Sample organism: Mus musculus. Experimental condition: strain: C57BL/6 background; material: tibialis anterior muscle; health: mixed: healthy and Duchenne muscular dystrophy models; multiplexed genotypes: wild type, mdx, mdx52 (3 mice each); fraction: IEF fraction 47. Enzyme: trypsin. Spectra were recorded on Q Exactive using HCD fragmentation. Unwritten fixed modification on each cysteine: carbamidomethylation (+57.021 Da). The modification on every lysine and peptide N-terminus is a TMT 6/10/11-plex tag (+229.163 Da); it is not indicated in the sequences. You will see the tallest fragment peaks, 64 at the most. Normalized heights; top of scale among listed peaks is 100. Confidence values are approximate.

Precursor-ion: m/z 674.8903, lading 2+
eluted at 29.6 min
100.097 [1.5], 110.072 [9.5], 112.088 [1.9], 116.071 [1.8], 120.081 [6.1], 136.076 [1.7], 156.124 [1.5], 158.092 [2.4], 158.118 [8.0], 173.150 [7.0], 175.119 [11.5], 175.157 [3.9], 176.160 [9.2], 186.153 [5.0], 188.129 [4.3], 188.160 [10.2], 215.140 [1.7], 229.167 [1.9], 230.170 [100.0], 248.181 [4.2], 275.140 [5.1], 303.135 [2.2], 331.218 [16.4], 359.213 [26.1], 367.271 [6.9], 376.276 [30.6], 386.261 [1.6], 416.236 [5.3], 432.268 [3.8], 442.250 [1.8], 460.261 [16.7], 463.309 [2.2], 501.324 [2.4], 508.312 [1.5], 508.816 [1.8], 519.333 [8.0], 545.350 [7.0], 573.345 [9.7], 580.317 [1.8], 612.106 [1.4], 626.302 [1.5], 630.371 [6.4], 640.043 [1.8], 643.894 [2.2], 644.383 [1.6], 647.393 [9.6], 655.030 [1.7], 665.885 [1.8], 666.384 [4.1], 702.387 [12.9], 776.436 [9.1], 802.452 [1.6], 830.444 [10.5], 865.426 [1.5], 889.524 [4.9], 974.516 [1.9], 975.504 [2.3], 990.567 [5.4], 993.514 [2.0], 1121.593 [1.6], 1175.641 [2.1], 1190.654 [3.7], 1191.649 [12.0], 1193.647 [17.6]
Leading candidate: ETIEQE[Methyl]K (strong, 90%)
PTMs: methylation on E6
Calculated monoisotopic mass: 1347.7651 Da
Matched intensity: 62%
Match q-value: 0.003
Measured neutral mass: 1347.766 Da
Order not fixed by the main ion series: none
Fragment assignments:
215.140,int TI
230.170,intact tag
331.218,a1
359.213,b1
376.276,y1
432.268,a2
442.250,b2-H2O
460.261,b2
501.324,y2-H2O
519.333,y2
545.350,a3
573.345,b3
630.371,y3-NH3
647.393,y3
665.885,prec-H2O²⁺
702.387,b4
776.436,y4
802.452,a5
830.444,b5
889.524,y5
990.567,y6